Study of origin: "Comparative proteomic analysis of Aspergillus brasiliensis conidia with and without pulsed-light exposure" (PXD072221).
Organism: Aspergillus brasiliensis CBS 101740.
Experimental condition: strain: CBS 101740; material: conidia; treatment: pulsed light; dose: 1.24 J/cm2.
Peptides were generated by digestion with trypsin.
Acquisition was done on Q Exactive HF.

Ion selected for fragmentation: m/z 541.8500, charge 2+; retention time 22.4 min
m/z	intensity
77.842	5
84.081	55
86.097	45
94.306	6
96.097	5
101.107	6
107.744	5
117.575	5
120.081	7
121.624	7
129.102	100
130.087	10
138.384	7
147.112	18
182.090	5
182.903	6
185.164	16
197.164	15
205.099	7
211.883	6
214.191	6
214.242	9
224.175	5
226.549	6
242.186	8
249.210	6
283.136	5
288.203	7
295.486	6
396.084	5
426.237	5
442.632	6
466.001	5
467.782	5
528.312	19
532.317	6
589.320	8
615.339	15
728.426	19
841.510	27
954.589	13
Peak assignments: [(147.112, "y1 +K"), (528.312, "y6"), (615.339, "y7 +S"), (728.426, "y8 +L"), (841.510, "y9 +I"), (954.589, "y10 +I"), (242.186, "b2 +KI"), (129.102, "y1-H2O"), (130.087, "y1-NH3"), (224.175, "b2-H2O"), (101.107, "a1"), (214.191, "a2"), (283.136, "internal PGAG"), (84.081, "immonium K-NH3"), (86.097, "immonium L/I")]
Peptide call: KIILSPGAGVK
Confidence: 99%
Formula: C50H91N13O13 | Precursor error: -0.4 ppm | Intensity explained: 67% | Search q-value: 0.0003 | Organism: Aspergillus brasiliensis